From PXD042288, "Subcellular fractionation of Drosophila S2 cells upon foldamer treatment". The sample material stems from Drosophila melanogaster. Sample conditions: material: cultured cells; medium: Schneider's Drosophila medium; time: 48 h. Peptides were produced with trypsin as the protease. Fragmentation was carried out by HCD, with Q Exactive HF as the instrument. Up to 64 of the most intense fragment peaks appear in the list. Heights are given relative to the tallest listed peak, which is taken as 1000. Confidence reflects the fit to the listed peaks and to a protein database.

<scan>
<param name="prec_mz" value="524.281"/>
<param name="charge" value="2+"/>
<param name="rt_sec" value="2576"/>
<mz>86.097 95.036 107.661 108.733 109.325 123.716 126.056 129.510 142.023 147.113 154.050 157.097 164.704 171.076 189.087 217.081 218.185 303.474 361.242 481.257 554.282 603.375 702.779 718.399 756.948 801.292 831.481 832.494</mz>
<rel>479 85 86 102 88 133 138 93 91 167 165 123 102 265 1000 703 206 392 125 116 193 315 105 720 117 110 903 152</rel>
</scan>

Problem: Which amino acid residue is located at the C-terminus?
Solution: Lysine [K].

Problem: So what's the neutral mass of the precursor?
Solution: It is 1046.547 Da, since (m/z − 1.00728) × 2 gives that value.

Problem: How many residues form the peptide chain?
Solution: Residue count: 9.

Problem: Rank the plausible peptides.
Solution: SEIDLETIK
Match confidence: 0.99

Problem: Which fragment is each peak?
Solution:
189.09  a2+
831.48  y7+
718.40  y6+
217.08  b2+
86.10  immonium L/I
603.38  y5+
147.11  y1+
361.24  y3+